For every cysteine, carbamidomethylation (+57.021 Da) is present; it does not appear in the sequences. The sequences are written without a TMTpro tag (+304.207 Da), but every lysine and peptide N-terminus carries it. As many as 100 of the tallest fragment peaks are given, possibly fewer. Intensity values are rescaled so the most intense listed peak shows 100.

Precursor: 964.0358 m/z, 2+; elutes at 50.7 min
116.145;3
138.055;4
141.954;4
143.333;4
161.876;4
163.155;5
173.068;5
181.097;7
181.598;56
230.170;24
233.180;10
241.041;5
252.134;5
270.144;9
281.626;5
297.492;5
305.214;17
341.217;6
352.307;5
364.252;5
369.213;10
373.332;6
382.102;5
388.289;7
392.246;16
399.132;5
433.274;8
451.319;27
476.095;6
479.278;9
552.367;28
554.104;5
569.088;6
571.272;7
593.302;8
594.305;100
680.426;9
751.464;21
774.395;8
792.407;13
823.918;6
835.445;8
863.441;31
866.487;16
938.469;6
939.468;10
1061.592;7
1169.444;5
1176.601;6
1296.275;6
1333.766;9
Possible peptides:
#1 SSDPTAVVDAQTK | 99%
Modifications: only the fixed ones; Elemental formula: C70[13C]14H141N17[15N]4O29; Intensity explained: 58%; Taxon: Mus musculus; Observed mass: 1926.057 Da; Order not shown by the fragments: P4-T5
Annotation: 252.13 -> internal PTA-H2O | 270.14 -> internal PTA | 305.21 -> intact tag | 364.25 -> a1 | 369.21 -> internal PTAV | 392.25 -> b1 | 451.32 -> y1 | 479.28 -> b2 | 552.37 -> y2 | 594.31 -> b3 | 680.43 -> y3 | 751.46 -> y4 | 774.40 -> b5-H2O | 792.41 -> b5 | 835.45 -> a6 | 863.44 -> b6 | 866.49 -> y5 | 1176.60 -> b9 | 1333.77 -> y10

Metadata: Organism of origin: Mus musculus. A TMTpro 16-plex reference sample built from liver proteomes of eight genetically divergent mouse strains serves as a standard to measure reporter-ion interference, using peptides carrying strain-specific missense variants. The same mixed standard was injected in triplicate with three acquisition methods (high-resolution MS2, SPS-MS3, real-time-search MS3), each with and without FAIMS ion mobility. Sample conditions: material: liver; mixed channels: liver from 8 mouse strains (129S1/SvImJ, A/J, C57BL/6J, CAST/EiJ, NOD/ShiLtJ, NZO/HlLtJ, PWK/PhJ, WSB/EiJ). The peptides result from digestion with trypsin. Mass spectrometer: Orbitrap Eclipse. Fragmentation method: HCD.